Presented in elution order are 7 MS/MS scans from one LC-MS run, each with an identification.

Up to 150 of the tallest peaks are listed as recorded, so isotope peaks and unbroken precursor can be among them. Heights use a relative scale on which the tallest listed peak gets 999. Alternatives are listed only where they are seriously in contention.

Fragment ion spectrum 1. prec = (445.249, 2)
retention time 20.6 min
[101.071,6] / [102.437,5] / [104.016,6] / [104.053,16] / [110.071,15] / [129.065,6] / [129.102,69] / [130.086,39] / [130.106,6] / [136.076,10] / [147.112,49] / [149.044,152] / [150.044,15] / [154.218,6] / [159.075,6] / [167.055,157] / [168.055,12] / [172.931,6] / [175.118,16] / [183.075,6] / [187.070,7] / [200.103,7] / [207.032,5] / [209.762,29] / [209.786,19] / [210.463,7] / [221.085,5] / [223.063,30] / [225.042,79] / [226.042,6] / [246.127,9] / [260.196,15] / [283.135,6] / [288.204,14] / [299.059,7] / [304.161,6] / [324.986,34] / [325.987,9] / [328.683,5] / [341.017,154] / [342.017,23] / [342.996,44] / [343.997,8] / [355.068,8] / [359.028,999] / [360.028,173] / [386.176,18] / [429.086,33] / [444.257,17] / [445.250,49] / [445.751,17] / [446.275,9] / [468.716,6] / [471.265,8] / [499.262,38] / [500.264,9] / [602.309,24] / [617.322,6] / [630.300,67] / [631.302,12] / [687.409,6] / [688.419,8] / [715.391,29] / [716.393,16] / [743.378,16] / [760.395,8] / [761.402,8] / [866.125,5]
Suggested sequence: NRDIMLK - 0.90
Molecular formula: C37H68N12O11S
Backbone bonds with an ion: 4 of 6
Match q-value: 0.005
Order not fixed by the main ion series: N1-D3
Assigned peaks: 129.10 y1-H2O, 630.30 b5, 445.25 parent 2+, 147.11 y1, 130.09 y1-NH3, 499.26 b4, 715.39 a6, 602.31 a5, 386.18 b3, 445.75 parent 2+ isotope, 104.05 immonium M, 716.39 a6 isotope, 743.38 b6, 260.20 y2, 631.30 b5 isotope, 500.26 b4 isotope, 471.27 a4, 130.11 y1-H2O isotope

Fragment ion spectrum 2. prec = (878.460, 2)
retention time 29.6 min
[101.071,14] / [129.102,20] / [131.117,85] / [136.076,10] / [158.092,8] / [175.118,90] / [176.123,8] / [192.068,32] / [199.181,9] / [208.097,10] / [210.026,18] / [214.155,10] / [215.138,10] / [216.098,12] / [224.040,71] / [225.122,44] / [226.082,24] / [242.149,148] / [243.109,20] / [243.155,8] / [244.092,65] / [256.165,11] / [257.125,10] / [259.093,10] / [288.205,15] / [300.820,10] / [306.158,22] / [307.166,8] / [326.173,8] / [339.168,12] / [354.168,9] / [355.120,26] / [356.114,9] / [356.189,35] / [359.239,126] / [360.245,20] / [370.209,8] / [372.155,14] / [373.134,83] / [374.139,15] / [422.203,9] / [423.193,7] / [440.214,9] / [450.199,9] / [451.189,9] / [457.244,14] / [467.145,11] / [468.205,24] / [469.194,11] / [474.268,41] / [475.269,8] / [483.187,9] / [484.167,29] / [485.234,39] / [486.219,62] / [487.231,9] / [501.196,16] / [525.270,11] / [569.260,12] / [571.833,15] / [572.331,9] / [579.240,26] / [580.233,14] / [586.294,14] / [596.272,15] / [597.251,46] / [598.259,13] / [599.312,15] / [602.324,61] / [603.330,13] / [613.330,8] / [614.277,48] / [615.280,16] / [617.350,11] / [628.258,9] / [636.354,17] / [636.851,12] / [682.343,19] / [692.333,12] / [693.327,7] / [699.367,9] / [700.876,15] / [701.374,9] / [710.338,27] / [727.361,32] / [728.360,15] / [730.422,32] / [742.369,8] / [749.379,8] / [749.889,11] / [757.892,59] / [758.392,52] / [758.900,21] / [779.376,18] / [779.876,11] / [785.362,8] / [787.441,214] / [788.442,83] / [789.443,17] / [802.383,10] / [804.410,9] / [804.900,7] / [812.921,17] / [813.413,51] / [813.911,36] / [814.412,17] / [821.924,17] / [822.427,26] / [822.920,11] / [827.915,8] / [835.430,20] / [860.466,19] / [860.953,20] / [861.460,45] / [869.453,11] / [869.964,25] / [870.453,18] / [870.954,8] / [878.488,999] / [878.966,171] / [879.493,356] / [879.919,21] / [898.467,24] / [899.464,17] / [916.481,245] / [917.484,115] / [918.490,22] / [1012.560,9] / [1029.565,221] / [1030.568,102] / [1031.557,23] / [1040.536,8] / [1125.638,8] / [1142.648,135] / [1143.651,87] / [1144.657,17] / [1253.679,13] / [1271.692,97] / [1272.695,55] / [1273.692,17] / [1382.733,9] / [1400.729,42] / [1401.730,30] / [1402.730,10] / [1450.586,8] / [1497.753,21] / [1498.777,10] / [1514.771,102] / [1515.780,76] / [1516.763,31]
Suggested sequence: LQNEELIEGKQDALR - 0.90
Molecular formula: C74H126N22O27
Backbone bonds with an ion: 14 of 14
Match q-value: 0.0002
Order not fixed by the main ion series: none
Assigned peaks: 916.48 y8, 1029.57 y9, 787.44 y7, 242.15 b2, 1142.65 y10, 359.24 y3, 917.48 y8 isotope, 1030.57 y9 isotope, 1514.77 y13, 1271.69 y11, 175.12 y1, 1143.65 y10 isotope, 788.44 y7 isotope, 373.13 int NEE, 1515.78 y13 isotope, 244.09 int NE, 486.22 int NEEL, 602.32 y5, 757.89 y13 2+, 1272.70 y11 isotope, 758.39 y13 2+ isotope, 813.41 y14-NH3 2+, 614.28 b5, 597.25 b5-NH3, 225.12 b2-NH3, 1400.73 y12, 474.27 y4, 485.23 b4, 813.91 y14-NH3 2+ isotope, 356.19 b3, 727.36 b6, 730.42 y6, 1401.73 y12 isotope, 710.34 b6-NH3, 822.43 b7-H2O, 898.47 y8-H2O, 468.21 b4-NH3, 226.08 int NE-H2O, 918.49 y8 2nd isotope, 1497.75 y13-NH3, 758.90 y13 2+ 2nd isotope, 360.25 y3 isotope, 243.11 int QN, 1273.69 y11 2nd isotope, 1144.66 y10 2nd isotope, 821.92 y14 2+, 899.46 y8-H2O isotope, 789.44 y7 2nd isotope, 812.92 y14-H2O 2+, 636.35 y11 2+, 814.41 y14-NH3 2+ 2nd isotope, 501.20 int QNEE, 615.28 b5 isotope, 288.21 y2, 728.36 b6 isotope, 596.27 b5-H2O, 374.14 int NEE isotope, 571.83 y10 2+, 700.88 y12 2+, 457.24 y4-NH3, 101.07 immonium Q, 603.33 y5 isotope, 598.26 b5-NH3 isotope, 1253.68 y11-H2O, 339.17 b3-NH3, 636.85 y11 2+ isotope, 216.10 int NE-CO, 869.45 parent-H2O 2+, 259.09 int EE, 214.16 a2, 1402.73 y12 2nd isotope, 701.37 y12 2+ isotope, 699.37 a6, 572.33 y10 2+ isotope, 1382.73 y12-H2O, 749.38 y13-NH3 2+, 243.16 b2 isotope, 158.09 y1-NH3, 475.27 y4 isotope, 176.12 y1 isotope

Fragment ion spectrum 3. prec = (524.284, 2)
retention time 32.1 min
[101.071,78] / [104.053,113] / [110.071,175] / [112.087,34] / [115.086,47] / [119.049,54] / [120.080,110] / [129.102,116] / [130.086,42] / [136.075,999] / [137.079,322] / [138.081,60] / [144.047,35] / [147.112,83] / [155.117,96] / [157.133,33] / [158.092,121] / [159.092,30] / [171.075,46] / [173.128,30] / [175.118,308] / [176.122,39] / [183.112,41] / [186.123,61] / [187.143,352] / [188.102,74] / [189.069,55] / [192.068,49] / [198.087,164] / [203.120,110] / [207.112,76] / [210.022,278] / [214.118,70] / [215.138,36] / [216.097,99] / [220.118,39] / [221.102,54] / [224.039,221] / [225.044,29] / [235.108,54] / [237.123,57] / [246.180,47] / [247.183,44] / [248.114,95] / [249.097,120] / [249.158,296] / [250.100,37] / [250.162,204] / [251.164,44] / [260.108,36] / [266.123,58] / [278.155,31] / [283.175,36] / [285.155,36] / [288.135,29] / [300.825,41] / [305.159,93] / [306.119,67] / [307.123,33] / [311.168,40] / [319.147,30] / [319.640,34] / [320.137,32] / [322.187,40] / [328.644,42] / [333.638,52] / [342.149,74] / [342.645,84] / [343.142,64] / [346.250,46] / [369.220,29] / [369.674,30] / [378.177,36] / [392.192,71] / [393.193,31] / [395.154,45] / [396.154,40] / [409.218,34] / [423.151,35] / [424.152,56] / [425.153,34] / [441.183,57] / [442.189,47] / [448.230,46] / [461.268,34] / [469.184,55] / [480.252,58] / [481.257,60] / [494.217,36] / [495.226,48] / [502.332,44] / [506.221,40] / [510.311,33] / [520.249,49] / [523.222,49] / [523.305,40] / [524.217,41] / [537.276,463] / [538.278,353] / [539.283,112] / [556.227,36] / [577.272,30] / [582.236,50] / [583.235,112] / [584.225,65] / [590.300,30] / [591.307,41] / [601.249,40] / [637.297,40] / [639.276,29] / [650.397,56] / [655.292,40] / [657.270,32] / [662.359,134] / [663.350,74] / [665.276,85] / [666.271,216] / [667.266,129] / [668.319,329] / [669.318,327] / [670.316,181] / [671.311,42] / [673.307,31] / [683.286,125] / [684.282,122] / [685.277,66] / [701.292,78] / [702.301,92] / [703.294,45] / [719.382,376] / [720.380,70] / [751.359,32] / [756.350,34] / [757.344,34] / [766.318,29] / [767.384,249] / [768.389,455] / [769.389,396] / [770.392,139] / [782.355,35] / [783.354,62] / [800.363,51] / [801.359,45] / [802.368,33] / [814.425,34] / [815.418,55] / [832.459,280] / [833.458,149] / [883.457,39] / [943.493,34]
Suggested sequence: NTIGTLAMAR - 0.98
Molecular formula: C43H78N14O14S
Backbone bonds with an ion: 5 of 9
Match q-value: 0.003
Order not fixed by the main ion series: N1-T2, T5-L6, A7-A9
Assigned peaks: 719.38 y7, 175.12 y1, 832.46 y8, 198.09 b2-H2O, 833.46 y8 isotope, 662.36 y6, 158.09 y1-NH3, 104.05 immonium M, 216.10 b2, 188.10 a2, 720.38 y7 isotope, 448.23 y4, 311.17 b3-H2O, 176.12 y1 isotope, 112.09 immonium R-NH3

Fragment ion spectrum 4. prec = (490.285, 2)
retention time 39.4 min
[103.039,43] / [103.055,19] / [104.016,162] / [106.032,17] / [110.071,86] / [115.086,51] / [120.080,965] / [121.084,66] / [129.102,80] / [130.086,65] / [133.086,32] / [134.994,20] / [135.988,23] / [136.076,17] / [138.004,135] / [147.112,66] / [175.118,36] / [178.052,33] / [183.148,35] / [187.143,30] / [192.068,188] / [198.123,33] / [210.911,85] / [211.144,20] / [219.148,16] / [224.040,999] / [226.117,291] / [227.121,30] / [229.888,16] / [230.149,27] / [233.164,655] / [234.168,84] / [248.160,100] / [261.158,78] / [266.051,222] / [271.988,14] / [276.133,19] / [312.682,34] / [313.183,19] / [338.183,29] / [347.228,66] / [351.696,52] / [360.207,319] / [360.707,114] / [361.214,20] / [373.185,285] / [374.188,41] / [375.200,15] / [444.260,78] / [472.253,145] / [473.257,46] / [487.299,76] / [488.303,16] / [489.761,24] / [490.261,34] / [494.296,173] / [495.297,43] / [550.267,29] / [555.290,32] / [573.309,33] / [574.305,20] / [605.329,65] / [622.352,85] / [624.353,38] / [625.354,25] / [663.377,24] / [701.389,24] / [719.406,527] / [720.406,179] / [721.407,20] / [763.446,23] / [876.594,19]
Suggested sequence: FLPQFVTK - 0.99
Molecular formula: C49H74N10O11
Backbone bonds with an ion: 6 of 7
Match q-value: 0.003
Order not fixed by the main ion series: F1-L2
Assigned peaks: 120.08 immonium F, 233.16 a2, 719.41 y6, 360.21 y6 2+, 226.12 int PQ, 373.19 int PQF, 720.41 y6 isotope, 494.30 y4, 472.25 int PQFV, 360.71 y6 2+ isotope, 248.16 y2, 622.35 y5, 234.17 a2 isotope, 129.10 y1-H2O, 261.16 b2, 347.23 y3, 147.11 y1, 121.08 immonium F isotope, 605.33 y5-NH3, 130.09 y1-NH3, 351.70 y6-NH3 2+, 473.26 int PQFV isotope, 495.30 y4 isotope, 374.19 int PQF isotope, 183.15 int LP-CO, 198.12 int PQ-CO, 227.12 int PQ isotope, 230.15 y2-H2O, 701.39 y6-H2O, 211.14 int LP, 721.41 y6 2nd isotope, 276.13 int QF, 375.20 int QFV

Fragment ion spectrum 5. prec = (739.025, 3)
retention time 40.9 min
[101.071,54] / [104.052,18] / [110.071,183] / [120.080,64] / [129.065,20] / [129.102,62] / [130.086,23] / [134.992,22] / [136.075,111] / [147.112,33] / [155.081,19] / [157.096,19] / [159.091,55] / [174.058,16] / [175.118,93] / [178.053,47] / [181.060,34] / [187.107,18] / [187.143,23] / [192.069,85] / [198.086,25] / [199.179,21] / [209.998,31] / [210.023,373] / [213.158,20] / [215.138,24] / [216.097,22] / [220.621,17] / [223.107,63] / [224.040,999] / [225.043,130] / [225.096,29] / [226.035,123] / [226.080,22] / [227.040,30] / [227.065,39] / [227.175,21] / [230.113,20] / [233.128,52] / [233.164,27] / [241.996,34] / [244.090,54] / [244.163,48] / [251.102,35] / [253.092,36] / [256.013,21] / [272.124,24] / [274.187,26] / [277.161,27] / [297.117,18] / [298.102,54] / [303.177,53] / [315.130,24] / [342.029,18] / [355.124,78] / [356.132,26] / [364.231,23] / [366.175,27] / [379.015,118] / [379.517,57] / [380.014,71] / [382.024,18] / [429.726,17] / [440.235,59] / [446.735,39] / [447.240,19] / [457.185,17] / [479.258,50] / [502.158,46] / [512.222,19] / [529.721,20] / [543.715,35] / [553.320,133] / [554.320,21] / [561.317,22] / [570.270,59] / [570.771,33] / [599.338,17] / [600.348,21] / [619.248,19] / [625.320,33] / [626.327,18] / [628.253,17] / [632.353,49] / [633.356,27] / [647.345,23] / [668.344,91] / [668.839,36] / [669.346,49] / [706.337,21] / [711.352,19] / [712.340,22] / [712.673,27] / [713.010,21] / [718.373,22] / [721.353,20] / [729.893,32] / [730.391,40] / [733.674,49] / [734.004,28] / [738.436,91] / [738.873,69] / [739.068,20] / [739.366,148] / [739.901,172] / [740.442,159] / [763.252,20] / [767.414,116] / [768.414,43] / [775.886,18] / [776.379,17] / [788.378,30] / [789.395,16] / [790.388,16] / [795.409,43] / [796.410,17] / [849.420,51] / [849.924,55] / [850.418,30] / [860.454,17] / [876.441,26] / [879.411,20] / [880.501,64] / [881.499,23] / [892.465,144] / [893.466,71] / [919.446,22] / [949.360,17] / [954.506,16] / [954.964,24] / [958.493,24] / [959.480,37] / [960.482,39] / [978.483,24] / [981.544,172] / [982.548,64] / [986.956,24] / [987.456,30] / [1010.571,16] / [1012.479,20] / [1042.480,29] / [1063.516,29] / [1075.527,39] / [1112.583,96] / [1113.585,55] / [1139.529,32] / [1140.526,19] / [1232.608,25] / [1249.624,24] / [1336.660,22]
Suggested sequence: LLHDPATQM(ox)EGNPYASWIR - 0.99
Molecular formula: C98H147N27O30S
Backbone bonds with an ion: 11 of 18
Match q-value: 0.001
Order not fixed by the main ion series: P5-A6, T7-Q8, M9-E10, G11-N12, S16-I18
Assigned peaks: 110.07 immonium H, 892.47 y7, 136.08 immonium Y, 175.12 y1, 893.47 y7 isotope, 159.09 immonium W, 101.07 immonium Q, 479.26 b4, 632.35 y5, 795.41 y6, 730.39 b7-H2O, 446.74 y7 2+, 1063.52 y9, 1042.48 y18-H2O 2+, 633.36 y5 isotope, 876.44 b8, 364.23 b3, 647.35 b6, 561.32 y4, 199.18 a2, 227.18 b2, 447.24 y7 2+ isotope, 104.05 immonium M, 429.73 b8-H2O 2+, 796.41 y6 isotope

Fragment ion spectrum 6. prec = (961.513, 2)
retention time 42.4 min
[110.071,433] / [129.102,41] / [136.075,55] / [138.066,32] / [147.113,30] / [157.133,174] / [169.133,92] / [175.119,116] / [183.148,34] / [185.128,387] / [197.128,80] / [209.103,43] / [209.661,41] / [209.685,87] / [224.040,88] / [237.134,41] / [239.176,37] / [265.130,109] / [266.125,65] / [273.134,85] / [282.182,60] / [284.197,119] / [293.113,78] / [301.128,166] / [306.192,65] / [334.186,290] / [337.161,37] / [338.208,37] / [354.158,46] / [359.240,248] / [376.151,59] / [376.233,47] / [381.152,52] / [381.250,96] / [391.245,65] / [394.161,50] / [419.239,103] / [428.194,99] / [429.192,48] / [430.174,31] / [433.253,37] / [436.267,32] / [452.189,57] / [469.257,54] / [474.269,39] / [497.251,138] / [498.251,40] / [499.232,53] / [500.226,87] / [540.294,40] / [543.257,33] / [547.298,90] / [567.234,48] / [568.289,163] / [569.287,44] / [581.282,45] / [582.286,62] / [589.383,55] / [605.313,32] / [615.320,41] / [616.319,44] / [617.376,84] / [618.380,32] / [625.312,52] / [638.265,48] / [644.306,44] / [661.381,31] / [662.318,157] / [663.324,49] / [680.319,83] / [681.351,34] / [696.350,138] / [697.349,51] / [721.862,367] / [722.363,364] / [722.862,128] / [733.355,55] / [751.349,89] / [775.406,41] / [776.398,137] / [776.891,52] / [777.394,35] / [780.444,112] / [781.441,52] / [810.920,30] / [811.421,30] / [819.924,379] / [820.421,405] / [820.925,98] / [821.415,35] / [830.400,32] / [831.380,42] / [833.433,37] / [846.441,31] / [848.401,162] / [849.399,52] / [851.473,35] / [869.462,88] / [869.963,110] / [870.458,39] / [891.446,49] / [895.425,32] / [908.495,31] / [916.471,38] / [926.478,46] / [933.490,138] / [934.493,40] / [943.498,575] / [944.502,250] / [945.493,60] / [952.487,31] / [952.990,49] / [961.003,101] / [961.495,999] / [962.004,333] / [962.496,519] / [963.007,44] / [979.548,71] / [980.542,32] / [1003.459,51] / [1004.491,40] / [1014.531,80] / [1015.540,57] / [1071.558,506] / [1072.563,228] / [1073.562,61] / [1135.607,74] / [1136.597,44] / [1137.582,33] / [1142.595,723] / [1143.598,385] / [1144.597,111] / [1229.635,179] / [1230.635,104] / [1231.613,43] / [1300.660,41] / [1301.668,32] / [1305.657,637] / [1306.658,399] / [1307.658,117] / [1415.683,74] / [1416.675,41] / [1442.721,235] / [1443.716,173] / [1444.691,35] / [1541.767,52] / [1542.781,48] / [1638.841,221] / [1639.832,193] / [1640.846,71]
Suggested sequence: AIVPVHYAGAPLQMDALR - 0.90
Molecular formula: C87H140N24O23S
Backbone bonds with an ion: 15 of 17
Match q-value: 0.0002
Order not fixed by the main ion series: A1-I2, A16-L17
Assigned peaks: 1142.60 y11, 1305.66 y12, 943.50 y8, 1071.56 y10, 110.07 immonium H, 820.42 y15 2+ isotope, 1306.66 y12 isotope, 185.13 b2, 1143.60 y11 isotope, 819.92 y15 2+, 721.86 y13 2+, 722.36 y13 2+ isotope, 334.19 int PVH, 944.50 y8 isotope, 359.24 y3, 1442.72 y13, 1072.56 y10 isotope, 1638.84 y15, 1639.83 y15 isotope, 157.13 a2, 1443.72 y13 isotope, 301.13 int HY, 568.29 int PVHYA, 497.25 int PVHY, 722.86 y13 2+ 2nd isotope, 284.20 b3, 1307.66 y12 2nd isotope, 175.12 y1, 780.44 b7, 1144.60 y11 2nd isotope, 869.96 y16 2+ isotope, 820.93 y15 2+ 2nd isotope, 381.25 b4, 169.13 int VP-CO, 869.46 y16 2+, 273.13 int HY-CO, 617.38 b6, 1014.53 y9, 197.13 int VP, 979.55 b10, 1640.85 y15 2nd isotope, 1073.56 y10 2nd isotope, 282.18 int APL, 1015.54 y9 isotope, 589.38 a6, 733.36 y6, 136.08 immonium Y, 1541.77 y14, 625.31 int PVHYAG, 781.44 b7 isotope, 1542.78 y14 isotope, 926.48 y8-NH3, 237.13 int VH, 498.25 int PVHY isotope, 474.27 y4, 870.46 y16 2+ 2nd isotope, 433.25 int VPVH, 851.47 b8, 605.31 y5, 618.38 b6 isotope, 846.44 y7, 908.50 b9, 811.42 y15-H2O 2+ isotope, 810.92 y15-H2O 2+

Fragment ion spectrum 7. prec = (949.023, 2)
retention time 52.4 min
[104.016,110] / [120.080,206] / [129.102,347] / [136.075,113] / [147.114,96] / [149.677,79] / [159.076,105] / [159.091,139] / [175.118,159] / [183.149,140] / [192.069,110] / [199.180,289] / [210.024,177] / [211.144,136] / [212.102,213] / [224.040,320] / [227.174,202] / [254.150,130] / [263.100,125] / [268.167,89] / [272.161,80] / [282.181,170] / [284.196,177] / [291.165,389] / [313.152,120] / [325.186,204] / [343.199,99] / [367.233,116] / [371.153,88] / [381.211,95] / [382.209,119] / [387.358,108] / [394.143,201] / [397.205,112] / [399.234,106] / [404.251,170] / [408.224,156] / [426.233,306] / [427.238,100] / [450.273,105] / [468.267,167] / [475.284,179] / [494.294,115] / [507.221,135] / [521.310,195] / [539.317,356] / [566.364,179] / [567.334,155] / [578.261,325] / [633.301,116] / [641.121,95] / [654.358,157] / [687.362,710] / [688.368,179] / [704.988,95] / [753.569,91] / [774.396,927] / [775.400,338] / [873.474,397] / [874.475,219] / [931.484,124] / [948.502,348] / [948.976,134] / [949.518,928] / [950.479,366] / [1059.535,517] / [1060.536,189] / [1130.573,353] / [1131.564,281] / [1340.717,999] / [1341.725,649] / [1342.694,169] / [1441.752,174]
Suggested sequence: LLGTATPIAWVSPDAISGK - 0.99
Molecular formula: C87H141N21O26
Backbone bonds with an ion: 13 of 18
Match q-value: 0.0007
Order not fixed by the main ion series: T4-A5, P7-I8, P13-D14, S17-G18
Assigned peaks: 1340.72 y13, 774.40 y8, 687.36 y7, 1341.73 y13 isotope, 1059.54 y10, 873.47 y9, 291.17 y3, 539.32 b6-H2O, 1130.57 y11, 129.10 y1-H2O, 775.40 y8 isotope, 199.18 a2, 874.48 y9 isotope, 227.17 b2, 1060.54 y10 isotope, 688.37 y7 isotope, 475.28 y5, 284.20 b3, 1441.75 y14, 282.18 int PIA, 404.25 y4, 654.36 int PIAWVS, 183.15 int PI-CO, 159.09 immonium W, 211.14 int PI, 254.15 int LGT-H2O, 367.23 b4-H2O, 397.21 int PDAI, 159.08 int GT, 147.11 y1, 371.15 int SPDA, 272.16 int LGT

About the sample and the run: The peptides result from digestion with trypsin. Data acquired on Q Exactive HF.